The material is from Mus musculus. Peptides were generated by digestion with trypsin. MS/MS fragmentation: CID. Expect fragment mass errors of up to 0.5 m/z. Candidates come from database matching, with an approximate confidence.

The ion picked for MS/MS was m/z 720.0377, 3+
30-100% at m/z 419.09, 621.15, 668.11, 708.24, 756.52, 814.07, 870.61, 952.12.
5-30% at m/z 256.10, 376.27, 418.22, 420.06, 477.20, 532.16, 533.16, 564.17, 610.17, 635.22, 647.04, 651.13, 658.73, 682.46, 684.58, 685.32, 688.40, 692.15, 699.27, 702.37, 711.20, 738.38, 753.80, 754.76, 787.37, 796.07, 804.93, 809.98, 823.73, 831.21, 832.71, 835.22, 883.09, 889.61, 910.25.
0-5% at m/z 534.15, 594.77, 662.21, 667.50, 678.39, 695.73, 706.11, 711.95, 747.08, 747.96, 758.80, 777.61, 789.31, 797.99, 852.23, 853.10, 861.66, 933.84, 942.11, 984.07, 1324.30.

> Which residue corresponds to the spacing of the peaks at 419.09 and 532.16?
Measured gap 113.07 versus residue mass 113.08: a match to leucine or isoleucine (L/I).

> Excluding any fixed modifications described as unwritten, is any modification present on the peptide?
Yes. Reportable: acetylation on the N-terminus and a TMT 6/10/11-plex tag on K18.

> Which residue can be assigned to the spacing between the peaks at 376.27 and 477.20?
Peak-to-peak difference 100.93; matches threonine (T), residue mass 101.05.

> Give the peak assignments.
256.10 [b3]; 376.27 [y1]; 418.22 [y6^2+]; 419.09 [b4]; 420.06 [b4 13C]; 477.20 [y2]; 532.16 [b5]; 533.16 [b5 13C]; 564.17 [y3]; 635.22 [y15^3+]; 658.73 [y16^3+]; 662.21 [b12^2+]; 682.46 [y17^3+]; 699.27 [y11-NH3^2+ or y11-H2O^2+]; 708.24 [y11^2+]; 738.38 [y5]; 756.52 [y12^2+]; 797.99 [b15^2+]; 804.93 [y13-H2O^2+]; 814.07 [y13^2+]; 870.61 [y14^2+]; 952.12 [y15^2+]

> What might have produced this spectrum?
1) (ac)-AAAYLDPNLNHTPSSSTK(tmt) (confidence 99%)

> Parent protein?
Focal adhesion kinase 1 (Ptk2, P34152), residues 2 to 19.